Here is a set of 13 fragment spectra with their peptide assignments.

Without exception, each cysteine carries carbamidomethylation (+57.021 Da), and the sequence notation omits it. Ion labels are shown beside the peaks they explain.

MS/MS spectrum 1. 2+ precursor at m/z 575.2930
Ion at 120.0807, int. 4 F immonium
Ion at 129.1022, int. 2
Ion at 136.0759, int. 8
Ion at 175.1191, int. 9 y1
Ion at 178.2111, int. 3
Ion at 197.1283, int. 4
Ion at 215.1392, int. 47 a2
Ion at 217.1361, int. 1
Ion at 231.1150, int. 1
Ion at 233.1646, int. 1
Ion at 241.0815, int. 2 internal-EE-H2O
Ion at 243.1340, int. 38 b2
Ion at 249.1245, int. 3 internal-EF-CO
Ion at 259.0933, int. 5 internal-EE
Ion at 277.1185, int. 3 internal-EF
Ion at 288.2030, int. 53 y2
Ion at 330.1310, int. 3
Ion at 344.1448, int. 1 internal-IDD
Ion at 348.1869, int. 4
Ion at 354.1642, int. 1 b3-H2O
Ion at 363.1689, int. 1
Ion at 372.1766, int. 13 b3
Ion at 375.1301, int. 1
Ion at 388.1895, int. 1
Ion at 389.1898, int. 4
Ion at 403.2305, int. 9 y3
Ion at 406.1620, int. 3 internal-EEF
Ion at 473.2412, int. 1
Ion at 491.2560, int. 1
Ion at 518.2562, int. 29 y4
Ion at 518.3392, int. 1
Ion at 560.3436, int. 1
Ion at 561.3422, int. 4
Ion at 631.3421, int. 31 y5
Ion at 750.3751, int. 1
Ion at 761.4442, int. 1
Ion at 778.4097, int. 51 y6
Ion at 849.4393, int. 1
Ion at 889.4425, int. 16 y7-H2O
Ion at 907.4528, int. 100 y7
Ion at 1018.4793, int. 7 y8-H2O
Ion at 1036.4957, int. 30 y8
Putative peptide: LEEFIDDIR
Confidence: near certain
Competing matches: none
Observed mass: 1148.571 Da

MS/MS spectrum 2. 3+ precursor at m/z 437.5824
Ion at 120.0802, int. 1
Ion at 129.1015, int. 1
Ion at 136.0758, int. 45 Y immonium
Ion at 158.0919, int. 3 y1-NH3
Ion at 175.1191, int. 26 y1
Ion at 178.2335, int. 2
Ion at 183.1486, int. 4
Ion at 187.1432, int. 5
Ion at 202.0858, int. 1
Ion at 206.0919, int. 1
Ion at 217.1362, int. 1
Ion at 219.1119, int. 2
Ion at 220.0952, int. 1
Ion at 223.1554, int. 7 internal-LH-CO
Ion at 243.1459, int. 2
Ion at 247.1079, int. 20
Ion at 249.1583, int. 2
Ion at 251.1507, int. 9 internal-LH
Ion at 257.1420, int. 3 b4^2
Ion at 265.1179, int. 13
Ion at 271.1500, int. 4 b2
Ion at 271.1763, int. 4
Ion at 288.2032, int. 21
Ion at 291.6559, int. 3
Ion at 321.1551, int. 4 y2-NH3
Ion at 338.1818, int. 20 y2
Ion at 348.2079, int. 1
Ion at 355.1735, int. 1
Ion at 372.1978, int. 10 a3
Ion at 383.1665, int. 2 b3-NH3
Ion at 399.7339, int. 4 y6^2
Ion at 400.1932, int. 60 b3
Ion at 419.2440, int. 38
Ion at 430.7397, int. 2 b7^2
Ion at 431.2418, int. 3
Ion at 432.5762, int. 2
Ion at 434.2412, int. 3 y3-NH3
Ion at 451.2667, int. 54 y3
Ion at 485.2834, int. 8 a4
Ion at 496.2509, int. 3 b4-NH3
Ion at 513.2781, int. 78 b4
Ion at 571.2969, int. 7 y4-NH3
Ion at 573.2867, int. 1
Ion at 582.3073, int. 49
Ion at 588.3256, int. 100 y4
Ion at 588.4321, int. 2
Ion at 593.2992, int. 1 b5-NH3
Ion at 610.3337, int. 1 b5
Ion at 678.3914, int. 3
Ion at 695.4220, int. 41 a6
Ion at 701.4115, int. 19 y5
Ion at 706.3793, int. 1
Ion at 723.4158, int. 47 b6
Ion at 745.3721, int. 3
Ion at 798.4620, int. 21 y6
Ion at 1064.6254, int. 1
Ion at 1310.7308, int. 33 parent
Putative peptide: RNELPLHIYR
Confidence: near certain
Competing matches: none
Observed mass: 1309.725 Da

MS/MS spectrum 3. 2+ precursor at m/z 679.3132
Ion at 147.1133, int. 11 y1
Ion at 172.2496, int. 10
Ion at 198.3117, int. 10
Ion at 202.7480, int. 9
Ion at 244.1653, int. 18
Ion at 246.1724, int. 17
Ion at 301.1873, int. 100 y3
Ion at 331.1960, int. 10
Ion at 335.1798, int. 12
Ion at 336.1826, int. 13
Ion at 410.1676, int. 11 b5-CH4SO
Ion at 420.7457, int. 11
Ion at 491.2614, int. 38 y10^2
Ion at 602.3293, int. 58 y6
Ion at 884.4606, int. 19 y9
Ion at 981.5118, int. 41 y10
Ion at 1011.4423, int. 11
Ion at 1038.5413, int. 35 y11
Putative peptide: GDM(+15.99)GPPGQPGFPGK
Confidence: very likely
Competing matches: none
Observed mass: 1356.612 Da

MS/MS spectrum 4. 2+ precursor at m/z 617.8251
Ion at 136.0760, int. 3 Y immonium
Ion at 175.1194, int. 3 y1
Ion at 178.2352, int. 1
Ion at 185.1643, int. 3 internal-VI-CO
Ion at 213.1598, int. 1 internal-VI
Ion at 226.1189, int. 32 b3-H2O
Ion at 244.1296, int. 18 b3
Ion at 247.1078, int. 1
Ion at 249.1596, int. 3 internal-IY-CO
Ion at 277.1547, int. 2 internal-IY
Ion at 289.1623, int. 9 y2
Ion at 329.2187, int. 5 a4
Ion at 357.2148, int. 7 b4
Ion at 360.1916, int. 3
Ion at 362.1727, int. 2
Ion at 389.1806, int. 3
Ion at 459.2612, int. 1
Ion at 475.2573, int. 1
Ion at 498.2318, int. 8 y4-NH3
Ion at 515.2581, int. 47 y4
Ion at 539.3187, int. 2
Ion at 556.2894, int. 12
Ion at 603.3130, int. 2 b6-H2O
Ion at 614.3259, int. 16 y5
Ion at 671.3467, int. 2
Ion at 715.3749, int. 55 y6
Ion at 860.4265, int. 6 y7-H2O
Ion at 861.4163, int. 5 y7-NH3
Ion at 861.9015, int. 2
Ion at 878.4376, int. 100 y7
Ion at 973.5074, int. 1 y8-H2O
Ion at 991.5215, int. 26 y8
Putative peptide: GSVIYTVPENR
Confidence: near certain
Competing matches: none
Observed mass: 1233.636 Da

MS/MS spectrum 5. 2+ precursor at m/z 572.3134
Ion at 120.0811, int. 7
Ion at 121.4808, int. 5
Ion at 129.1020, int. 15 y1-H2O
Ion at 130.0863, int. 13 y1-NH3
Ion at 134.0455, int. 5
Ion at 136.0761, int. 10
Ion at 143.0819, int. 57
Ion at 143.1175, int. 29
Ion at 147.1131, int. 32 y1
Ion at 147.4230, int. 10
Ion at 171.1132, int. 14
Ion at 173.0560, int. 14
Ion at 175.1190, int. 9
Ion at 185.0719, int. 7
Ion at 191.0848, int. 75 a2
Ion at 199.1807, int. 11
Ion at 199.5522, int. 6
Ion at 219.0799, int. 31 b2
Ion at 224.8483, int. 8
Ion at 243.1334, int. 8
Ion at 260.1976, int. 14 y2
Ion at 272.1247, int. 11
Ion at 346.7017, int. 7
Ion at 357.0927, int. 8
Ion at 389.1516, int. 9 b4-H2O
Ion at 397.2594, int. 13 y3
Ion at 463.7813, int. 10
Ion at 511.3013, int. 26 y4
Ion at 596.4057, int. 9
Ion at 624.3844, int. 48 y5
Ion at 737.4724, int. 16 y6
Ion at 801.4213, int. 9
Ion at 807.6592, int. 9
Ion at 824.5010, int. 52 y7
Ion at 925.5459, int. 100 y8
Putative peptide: SMTSILNHLK
Confidence: near certain
Competing matches: none
Observed mass: 1142.612 Da

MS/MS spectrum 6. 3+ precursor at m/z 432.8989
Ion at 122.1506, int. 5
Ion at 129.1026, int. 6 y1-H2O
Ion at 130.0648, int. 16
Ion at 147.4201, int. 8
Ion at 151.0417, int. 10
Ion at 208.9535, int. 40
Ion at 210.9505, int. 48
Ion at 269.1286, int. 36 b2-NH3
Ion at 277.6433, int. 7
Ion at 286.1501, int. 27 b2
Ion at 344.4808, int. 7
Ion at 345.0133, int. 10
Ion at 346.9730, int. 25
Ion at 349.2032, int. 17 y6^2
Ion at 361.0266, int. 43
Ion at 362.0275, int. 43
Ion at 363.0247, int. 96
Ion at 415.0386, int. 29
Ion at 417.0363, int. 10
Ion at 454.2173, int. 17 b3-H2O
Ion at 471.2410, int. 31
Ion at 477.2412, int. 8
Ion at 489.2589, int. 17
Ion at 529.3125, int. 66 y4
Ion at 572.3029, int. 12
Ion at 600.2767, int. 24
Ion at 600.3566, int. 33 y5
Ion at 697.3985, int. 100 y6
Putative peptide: ERWQPAERPK
Confidence: very likely
Competing matches: none
Observed mass: 1295.675 Da

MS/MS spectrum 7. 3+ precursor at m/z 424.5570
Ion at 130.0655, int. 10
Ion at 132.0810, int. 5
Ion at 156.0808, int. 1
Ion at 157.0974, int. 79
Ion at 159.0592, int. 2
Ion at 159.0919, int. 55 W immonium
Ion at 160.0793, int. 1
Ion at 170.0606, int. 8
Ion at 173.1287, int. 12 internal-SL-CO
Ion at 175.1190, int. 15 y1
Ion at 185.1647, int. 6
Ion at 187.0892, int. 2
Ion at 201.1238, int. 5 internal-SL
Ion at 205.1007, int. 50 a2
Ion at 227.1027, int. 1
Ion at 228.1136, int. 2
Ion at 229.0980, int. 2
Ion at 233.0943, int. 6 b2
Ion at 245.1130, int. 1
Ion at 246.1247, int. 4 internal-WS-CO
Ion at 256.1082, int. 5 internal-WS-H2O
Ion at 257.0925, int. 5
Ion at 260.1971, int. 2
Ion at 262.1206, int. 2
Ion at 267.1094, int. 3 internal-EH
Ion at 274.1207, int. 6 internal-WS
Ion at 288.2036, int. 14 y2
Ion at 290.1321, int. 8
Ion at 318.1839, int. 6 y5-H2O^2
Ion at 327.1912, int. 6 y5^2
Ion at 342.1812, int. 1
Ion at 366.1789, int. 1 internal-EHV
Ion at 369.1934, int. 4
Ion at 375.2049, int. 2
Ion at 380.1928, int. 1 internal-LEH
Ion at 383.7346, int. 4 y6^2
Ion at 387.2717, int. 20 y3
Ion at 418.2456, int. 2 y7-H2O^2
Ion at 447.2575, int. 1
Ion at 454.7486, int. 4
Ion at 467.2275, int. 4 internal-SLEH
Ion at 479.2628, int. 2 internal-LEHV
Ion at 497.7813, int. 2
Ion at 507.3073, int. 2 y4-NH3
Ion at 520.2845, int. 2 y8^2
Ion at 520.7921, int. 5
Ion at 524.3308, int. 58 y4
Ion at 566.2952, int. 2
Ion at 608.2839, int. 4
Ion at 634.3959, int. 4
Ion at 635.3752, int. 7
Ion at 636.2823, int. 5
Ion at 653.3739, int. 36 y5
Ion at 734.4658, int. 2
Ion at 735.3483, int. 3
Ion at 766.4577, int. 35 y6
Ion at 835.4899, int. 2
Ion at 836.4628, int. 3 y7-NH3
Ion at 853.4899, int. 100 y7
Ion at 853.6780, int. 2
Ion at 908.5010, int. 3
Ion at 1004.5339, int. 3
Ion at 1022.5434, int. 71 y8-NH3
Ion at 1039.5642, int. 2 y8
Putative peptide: TMWSLEHVLR
Confidence: near certain
Competing matches: none
Observed mass: 1270.649 Da

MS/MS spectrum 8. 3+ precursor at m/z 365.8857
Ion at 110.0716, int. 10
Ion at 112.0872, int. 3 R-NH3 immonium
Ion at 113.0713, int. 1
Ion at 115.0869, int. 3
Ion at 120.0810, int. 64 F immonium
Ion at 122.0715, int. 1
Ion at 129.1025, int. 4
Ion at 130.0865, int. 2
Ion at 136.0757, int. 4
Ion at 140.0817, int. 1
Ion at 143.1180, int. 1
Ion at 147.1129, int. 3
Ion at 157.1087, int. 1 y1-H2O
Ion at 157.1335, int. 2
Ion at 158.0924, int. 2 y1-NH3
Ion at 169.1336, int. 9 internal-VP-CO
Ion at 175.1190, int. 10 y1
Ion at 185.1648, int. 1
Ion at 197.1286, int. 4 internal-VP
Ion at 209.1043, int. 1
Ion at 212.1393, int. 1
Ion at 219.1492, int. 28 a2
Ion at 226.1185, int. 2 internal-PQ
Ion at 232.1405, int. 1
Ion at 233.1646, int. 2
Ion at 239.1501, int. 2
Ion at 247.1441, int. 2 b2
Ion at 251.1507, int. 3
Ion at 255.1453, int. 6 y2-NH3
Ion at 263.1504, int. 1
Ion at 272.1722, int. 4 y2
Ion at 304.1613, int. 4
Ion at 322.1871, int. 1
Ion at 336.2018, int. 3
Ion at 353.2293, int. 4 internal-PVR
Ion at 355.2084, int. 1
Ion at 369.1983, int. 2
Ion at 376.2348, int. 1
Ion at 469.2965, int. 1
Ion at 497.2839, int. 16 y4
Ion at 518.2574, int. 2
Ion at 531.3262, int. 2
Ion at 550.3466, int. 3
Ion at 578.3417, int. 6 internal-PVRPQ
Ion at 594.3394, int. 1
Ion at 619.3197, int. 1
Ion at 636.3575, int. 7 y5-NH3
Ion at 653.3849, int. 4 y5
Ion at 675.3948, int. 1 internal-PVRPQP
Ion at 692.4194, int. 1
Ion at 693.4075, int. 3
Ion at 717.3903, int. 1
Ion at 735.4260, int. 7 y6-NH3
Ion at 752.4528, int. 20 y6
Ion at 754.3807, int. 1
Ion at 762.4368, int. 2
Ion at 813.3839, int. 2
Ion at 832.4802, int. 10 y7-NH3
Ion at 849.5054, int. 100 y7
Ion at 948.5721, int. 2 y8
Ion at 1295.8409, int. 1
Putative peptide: FVPVRPQPR
Confidence: near certain
Competing matches: none
Observed mass: 1094.635 Da

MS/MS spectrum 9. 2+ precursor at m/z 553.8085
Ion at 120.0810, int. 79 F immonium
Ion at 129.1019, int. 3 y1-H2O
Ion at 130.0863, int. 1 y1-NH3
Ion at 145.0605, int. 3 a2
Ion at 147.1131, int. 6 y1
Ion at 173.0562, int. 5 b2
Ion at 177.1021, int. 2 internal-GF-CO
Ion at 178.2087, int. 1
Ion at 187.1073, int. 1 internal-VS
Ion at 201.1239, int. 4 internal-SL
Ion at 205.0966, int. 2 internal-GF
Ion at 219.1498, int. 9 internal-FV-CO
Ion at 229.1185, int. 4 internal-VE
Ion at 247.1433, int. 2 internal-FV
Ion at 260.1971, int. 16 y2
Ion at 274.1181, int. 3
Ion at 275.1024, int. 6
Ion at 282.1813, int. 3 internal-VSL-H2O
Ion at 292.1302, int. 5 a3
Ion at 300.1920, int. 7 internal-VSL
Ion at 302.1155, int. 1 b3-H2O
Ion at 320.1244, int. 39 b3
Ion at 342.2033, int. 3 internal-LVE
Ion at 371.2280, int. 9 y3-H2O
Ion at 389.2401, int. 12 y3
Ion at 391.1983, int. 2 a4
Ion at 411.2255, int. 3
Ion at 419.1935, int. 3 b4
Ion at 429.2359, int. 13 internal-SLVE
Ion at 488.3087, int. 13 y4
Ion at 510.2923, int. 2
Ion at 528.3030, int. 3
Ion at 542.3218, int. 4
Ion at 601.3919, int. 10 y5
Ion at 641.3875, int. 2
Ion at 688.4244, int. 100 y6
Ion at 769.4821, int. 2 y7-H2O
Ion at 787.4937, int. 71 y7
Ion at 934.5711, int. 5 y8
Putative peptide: DGFVSLVELK
Confidence: near certain
Competing matches: none
Observed mass: 1105.602 Da

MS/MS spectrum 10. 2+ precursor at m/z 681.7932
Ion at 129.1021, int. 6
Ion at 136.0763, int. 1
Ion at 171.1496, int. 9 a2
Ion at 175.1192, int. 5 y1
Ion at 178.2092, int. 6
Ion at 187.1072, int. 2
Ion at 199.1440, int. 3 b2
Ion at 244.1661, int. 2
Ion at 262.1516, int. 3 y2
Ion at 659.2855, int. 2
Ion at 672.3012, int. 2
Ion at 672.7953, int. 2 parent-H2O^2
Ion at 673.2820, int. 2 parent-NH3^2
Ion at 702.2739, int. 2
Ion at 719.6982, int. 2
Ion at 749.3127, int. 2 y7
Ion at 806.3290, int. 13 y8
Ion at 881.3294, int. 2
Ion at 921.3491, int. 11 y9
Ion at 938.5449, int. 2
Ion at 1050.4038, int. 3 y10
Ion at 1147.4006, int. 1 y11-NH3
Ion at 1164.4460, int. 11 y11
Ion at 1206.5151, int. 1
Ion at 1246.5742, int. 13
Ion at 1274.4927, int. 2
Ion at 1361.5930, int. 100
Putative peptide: VVNEDGGGEEDSR
Confidence: near certain
Competing matches: none
Observed mass: 1361.572 Da

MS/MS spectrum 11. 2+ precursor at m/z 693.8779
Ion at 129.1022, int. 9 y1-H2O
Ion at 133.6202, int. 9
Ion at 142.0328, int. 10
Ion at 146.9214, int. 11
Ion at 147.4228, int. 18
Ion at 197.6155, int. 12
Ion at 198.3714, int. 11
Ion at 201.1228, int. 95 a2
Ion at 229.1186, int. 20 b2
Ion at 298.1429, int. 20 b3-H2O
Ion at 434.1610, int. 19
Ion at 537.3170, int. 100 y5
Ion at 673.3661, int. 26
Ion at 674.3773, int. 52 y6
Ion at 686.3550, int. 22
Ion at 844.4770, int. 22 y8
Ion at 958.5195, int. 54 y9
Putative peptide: DISINAVHPGHVK
Confidence: very likely
Competing matches: none
Observed mass: 1385.741 Da

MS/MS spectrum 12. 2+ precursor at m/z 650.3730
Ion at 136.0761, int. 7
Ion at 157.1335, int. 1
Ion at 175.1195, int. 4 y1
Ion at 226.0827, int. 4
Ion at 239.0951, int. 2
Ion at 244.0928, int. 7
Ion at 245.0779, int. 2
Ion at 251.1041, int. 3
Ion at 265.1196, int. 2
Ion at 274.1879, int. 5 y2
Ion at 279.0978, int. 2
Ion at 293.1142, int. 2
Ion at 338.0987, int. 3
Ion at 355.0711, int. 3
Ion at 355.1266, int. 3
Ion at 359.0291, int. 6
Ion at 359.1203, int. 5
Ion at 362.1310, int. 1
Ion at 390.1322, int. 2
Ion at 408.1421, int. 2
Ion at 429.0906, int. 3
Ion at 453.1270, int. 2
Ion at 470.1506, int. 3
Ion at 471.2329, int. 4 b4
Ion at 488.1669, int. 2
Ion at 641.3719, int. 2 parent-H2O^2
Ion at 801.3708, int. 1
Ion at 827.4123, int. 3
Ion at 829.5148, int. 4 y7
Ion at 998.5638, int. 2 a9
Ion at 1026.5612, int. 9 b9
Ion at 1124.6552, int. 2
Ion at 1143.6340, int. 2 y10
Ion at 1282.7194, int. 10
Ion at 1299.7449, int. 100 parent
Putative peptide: RAQDLISLEVR
Confidence: very likely
Competing matches: none
Observed mass: 1298.731 Da

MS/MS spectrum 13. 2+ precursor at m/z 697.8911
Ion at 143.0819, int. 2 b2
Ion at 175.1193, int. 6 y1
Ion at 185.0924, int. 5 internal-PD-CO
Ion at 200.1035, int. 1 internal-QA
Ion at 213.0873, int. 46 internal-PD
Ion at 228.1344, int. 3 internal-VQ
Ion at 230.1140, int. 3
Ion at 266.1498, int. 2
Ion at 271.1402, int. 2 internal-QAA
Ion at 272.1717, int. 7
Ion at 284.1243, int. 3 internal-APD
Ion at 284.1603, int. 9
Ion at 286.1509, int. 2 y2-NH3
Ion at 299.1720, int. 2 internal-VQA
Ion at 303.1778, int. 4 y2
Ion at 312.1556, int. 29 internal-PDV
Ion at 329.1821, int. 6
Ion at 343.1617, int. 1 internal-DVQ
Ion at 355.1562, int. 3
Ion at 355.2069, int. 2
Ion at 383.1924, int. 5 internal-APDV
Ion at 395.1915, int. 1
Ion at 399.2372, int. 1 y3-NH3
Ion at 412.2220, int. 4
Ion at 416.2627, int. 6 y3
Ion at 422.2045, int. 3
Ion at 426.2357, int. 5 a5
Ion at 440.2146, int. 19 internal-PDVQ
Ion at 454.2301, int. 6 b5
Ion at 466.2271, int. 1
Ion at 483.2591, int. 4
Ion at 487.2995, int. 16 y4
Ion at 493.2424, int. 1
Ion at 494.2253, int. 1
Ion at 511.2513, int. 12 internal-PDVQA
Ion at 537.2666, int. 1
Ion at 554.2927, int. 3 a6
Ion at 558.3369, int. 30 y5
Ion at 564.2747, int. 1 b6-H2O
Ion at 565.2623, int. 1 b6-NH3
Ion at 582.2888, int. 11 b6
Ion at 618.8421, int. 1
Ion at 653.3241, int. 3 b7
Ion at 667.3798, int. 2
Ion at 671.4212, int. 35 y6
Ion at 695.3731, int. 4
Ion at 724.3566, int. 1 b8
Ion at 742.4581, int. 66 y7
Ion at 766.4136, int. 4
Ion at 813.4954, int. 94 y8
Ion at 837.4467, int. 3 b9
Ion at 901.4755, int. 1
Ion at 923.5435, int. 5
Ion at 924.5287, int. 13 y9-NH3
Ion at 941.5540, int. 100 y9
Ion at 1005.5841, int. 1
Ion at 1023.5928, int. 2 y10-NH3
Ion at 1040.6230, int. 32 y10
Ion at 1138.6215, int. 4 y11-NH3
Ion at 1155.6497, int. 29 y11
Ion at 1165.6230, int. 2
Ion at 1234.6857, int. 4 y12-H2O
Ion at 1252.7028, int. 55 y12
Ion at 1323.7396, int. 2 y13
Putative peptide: AAPDVQAALAALQR
Confidence: near certain
Competing matches: none
Observed mass: 1393.768 Da

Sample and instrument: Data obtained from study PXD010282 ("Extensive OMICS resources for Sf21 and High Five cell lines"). The study's record names Spodoptera frugiperda and Trichoplusia ni. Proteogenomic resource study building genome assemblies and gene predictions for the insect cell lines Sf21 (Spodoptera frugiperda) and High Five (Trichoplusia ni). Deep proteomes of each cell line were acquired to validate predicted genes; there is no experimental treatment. Proteins were subjected to digestion with trypsin. Processing: isotope clusters collapsed and converted to charge 1; other peaks left as measured.